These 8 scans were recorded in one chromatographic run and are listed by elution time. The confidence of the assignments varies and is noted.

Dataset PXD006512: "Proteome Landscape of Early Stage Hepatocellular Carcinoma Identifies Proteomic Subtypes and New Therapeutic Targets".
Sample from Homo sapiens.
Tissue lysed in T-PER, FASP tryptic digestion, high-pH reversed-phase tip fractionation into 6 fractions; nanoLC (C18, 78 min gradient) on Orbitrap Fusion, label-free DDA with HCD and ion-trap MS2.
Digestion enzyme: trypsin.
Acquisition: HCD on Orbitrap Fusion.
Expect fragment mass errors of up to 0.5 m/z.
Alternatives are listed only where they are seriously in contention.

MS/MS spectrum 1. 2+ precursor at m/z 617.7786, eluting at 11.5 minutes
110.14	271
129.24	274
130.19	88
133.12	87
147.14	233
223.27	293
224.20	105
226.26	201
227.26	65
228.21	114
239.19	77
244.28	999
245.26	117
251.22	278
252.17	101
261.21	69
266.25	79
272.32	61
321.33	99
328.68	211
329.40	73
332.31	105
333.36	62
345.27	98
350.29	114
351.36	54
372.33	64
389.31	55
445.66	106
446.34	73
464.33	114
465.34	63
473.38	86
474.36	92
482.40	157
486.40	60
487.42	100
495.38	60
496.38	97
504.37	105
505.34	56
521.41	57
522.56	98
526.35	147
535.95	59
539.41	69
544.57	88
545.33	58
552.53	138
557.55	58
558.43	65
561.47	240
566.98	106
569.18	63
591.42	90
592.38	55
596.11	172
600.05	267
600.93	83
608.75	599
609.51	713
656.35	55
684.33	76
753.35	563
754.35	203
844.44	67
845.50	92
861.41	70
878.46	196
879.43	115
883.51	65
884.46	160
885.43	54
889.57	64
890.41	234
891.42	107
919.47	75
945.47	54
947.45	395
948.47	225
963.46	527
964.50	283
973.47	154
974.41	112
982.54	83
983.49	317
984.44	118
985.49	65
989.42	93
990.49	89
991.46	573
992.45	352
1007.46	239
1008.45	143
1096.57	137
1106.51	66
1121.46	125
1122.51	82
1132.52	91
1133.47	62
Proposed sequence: LNEC[Carbamidomethyl]VDHTPK plus a sodium ion in place of a proton (+21.982 Da), site not determined [90%]
From protein: Glutathione S-transferase omega-1 (GSTO1, P78417)
Ions assigned: 147.14 (y1), 244.28 (y2), 345.27 (y3), 482.40 (y4), 878.46 (y7), 1007.46 (y8), 504.37 (y8^2), 1121.46 (y9), 561.47 (y9^2), 228.21 (b2), 753.35 (b6), 890.41 (b7), 991.46 (b8), 129.24 (y1-H2O), 226.26 (y2-H2O), 464.33 (y4-H2O), 861.41 (y7-NH3), 973.47 (b8-H2O), 963.46 (a8), 608.75 (precursor-H2O^2), 110.14 (immonium H), 754.35 (b6 iso1), 879.43 (y7 iso1), 891.42 (b7 iso1), 992.45 (b8 iso1), 1008.45 (y8 iso1), 1122.51 (y9 iso1)

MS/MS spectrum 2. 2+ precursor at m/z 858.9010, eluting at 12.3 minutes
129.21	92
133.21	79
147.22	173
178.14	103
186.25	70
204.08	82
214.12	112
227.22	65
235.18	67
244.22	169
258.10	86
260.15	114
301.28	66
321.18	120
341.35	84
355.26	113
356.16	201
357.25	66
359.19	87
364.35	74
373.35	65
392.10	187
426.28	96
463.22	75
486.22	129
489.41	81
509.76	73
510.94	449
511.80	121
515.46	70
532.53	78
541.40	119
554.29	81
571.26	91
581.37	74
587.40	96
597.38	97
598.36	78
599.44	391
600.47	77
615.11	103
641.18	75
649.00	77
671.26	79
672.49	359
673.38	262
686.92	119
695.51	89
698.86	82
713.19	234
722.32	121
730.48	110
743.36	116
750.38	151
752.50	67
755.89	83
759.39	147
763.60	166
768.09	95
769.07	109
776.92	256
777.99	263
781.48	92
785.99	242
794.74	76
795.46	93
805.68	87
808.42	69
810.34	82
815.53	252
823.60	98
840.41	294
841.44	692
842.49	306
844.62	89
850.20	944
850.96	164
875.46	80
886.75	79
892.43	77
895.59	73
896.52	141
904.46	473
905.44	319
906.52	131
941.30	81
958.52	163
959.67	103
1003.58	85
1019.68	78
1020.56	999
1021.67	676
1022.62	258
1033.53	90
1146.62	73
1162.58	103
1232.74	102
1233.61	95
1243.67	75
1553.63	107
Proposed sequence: QAQENLHDQVQEQK with a sodium ion in place of a proton (+21.982 Da); the site is not settled [90%]
From protein: Early endosome antigen 1 (EEA1, Q15075)
Ions assigned: 147.22 (y1), 759.39 (y6), 896.52 (y7), 1033.53 (y8), 1146.62 (y9), 695.51 (y11^2), 794.74 (y13^2), 571.26 (b5), 958.52 (b8), 258.10 (y2-NH3), 1243.67 (y10-NH3), 554.29 (b5-NH3), 941.30 (b8-NH3), 1553.63 (b13-NH3), 785.99 (b13^2 or y13-H2O^2), 850.20 (precursor-H2O^2), 959.67 (b8 iso1)

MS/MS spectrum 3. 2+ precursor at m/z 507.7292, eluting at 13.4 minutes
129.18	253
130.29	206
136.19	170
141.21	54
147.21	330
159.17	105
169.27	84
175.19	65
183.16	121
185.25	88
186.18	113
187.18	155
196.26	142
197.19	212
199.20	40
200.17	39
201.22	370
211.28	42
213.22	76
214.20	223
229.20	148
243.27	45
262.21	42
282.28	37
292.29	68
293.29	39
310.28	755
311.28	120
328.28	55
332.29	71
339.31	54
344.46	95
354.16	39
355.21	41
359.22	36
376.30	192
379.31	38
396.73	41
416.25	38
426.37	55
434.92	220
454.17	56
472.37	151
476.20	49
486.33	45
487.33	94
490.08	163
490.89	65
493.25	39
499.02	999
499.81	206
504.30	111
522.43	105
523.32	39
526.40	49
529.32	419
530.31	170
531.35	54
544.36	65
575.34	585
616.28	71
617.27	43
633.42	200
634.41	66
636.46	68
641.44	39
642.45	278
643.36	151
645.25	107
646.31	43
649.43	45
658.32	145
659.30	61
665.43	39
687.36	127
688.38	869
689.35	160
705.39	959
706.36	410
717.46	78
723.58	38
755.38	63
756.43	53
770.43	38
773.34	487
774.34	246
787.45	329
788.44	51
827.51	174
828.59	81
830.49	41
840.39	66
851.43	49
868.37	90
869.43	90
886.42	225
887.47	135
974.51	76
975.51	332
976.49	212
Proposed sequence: no confident match

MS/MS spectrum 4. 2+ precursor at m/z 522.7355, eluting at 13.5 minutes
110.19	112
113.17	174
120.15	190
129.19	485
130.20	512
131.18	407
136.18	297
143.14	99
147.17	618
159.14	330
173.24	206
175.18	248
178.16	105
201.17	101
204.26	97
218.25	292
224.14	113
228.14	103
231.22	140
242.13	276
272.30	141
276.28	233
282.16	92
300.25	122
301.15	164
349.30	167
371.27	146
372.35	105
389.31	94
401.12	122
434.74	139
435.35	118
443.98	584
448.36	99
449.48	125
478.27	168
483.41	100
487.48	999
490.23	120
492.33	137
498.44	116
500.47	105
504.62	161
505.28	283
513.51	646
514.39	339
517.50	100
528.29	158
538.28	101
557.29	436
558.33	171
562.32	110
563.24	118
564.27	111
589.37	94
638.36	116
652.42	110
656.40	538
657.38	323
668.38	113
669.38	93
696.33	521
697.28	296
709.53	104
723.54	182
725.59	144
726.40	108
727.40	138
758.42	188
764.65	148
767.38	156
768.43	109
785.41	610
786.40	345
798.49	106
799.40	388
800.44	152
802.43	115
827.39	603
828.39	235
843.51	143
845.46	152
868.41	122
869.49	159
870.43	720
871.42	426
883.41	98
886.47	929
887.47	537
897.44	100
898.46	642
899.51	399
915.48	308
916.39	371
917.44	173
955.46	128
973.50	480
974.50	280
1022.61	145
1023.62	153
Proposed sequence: ASTEVGEMAK with a sodium ion in place of a proton (+21.982 Da) (unlocalised) [90%]
From protein: Adenylate kinase 4, mitochondrial (AK4, P27144)
Ions assigned: 147.17 (y1), 218.25 (y2), 349.30 (y3), 557.29 (y5), 656.40 (y6), 785.41 (y7), 886.47 (y8), 443.98 (y8^2), 973.50 (y9), 487.48 (y9^2), 159.14 (b2), 389.31 (b4), 696.33 (b7), 827.39 (b8), 898.46 (b9), 129.19 (y1-H2O), 201.17 (y2-NH3), 638.36 (y6-H2O), 767.38 (y7-H2O), 868.41 (y8-H2O), 955.46 (y9-H2O), 242.13 (b3-H2O), 371.27 (b4-H2O), 513.51 (precursor-H2O^2), 558.33 (y5 iso1), 697.28 (b7 iso1), 786.40 (y7 iso1), 828.39 (b8 iso1), 887.47 (y8 iso1), 899.51 (b9 iso1), 974.50 (y9 iso1)

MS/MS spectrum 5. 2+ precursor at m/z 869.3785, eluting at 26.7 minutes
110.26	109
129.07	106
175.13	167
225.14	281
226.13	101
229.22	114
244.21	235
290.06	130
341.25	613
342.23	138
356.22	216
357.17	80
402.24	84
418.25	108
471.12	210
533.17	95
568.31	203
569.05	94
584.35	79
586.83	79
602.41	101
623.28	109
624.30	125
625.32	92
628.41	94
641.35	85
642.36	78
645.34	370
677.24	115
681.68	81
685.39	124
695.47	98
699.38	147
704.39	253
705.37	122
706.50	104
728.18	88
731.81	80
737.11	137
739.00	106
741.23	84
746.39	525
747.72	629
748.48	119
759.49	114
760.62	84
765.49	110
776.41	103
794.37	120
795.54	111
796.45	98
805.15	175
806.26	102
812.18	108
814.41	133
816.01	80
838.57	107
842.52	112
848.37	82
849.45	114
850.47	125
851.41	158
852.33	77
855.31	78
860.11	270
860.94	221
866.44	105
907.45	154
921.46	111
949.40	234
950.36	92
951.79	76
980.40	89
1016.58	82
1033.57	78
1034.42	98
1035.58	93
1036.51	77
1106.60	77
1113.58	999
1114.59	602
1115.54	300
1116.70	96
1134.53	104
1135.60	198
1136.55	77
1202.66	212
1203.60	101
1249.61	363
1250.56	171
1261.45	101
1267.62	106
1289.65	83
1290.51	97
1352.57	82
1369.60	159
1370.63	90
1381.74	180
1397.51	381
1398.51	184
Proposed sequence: GEFDPGQDTYQHPPK with a sodium ion in place of a proton (+21.982 Da) (unlocalised) [90%]
From protein: Aconitate hydratase, mitochondrial (ACO2, Q99798)
Ions assigned: 244.21 (y2), 341.25 (y3), 1113.58 (y9), 1267.62 (y11), 765.49 (y13^2), 356.22 (b3), 471.12 (b4), 568.31 (b5), 1397.51 (b12), 747.72 (b13^2), 129.07 (y1-H2O), 851.41 (b8-NH3), 110.26 (immonium H), 1114.59 (y9 iso1), 1398.51 (b12 iso1)

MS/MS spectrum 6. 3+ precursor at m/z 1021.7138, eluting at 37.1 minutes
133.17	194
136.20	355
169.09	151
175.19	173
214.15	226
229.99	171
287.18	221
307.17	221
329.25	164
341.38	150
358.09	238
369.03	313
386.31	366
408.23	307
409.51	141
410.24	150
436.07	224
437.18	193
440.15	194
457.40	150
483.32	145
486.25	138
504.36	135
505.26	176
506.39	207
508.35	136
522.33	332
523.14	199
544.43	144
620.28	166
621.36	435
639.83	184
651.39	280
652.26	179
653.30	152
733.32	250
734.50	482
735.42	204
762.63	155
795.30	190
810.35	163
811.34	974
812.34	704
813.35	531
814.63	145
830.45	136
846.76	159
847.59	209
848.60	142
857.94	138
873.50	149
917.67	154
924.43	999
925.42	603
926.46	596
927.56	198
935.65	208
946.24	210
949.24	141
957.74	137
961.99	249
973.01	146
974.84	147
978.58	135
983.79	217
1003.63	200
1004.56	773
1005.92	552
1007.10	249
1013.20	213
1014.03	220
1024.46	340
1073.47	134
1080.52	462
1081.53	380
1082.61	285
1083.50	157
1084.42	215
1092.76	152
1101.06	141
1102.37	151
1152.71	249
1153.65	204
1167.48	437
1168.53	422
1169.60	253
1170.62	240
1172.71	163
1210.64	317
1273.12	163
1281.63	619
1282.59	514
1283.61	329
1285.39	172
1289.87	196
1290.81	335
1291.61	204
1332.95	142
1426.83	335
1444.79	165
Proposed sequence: unknown

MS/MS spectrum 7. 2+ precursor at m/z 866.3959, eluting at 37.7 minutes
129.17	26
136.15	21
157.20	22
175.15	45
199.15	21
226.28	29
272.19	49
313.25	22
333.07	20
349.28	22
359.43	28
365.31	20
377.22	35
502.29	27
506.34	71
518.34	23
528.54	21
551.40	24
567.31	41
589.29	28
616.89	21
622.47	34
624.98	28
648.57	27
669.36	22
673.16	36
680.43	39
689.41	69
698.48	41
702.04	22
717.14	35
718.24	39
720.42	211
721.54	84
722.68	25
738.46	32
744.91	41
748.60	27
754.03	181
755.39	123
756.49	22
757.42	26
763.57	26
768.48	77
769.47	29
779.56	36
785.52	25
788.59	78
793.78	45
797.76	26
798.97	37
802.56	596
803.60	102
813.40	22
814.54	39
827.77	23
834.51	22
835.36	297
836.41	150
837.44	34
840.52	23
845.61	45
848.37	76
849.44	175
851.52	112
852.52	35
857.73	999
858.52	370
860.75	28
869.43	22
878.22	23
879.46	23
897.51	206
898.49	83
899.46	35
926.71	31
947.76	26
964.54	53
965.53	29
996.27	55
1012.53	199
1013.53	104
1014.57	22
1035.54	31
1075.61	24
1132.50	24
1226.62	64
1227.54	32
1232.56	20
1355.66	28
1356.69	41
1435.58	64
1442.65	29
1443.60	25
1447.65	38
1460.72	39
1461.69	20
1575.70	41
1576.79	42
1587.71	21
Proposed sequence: KPEEVDDEVFYSPR plus a sodium ion in place of a proton (+21.982 Da), site not determined [90%]
From protein: Ornithine transcarbamylase, mitochondrial (OTC, P00480)
Ions assigned: 175.15 (y1), 272.19 (y2), 669.36 (y5), 768.48 (y6), 897.51 (y7), 1012.53 (y8), 1226.62 (y10), 754.03 (y12^2), 802.56 (y13^2), 226.28 (b2), 377.22 (b3), 506.34 (b4), 720.42 (b6), 835.36 (b7), 964.54 (b8), 1460.72 (b12), 157.20 (y1-H2O), 1356.69 (b11-NH3), 1442.65 (b12-H2O), 349.28 (a3), 1035.54 (a9), 857.73 (precursor-H2O^2), 136.15 (immonium Y), 721.54 (b6 iso1), 769.47 (y6 iso1), 836.41 (b7 iso1), 898.49 (y7 iso1), 965.53 (b8 iso1), 1013.53 (y8 iso1), 1227.54 (y10 iso1), 1461.69 (b12 iso1)

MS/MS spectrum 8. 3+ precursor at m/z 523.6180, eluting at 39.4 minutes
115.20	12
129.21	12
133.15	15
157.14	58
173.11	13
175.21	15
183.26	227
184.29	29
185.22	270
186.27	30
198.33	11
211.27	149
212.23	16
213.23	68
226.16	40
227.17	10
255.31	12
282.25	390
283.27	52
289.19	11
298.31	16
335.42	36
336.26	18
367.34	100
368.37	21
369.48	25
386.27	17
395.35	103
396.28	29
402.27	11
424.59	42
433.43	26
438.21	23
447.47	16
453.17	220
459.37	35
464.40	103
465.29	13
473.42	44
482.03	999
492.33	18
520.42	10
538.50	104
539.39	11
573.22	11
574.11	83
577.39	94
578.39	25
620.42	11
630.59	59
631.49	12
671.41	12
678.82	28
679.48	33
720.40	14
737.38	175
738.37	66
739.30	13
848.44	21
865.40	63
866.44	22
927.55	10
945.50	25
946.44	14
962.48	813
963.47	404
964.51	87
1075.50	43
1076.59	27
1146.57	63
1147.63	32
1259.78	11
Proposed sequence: VIPLAIPQC[Carbamidomethyl]GK[Carbamidomethyl]C[Carbamidomethyl]R [90%]
Mods: carbamidomethylation on C9, carbamidomethylation on K11 and carbamidomethylation on C12 | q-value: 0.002 | From protein: Alcohol dehydrogenase 1A (ADH1A, P07327) | Residues whose order the peaks leave open: V1-I2, G10-R13
Ions assigned: 577.39 (y4), 737.38 (y5), 865.40 (y6), 433.43 (y6^2), 962.48 (y7), 482.03 (y7^2), 1075.50 (y8), 538.50 (y8^2), 1146.57 (y9), 574.11 (y9^2), 630.59 (y10^2), 678.82 (y11^2), 453.17 (y11^3), 213.23 (b2), 157.14 (y1-H2O), 848.44 (y6-NH3), 945.50 (y7-NH3), 185.22 (a2), 282.25 (a3), 395.35 (a4), 578.39 (y4 iso1), 738.37 (y5 iso1), 866.44 (y6 iso1), 946.44 (y7-NH3 iso1), 963.47 (y7 iso1), 1076.59 (y8 iso1), 1147.63 (y9 iso1)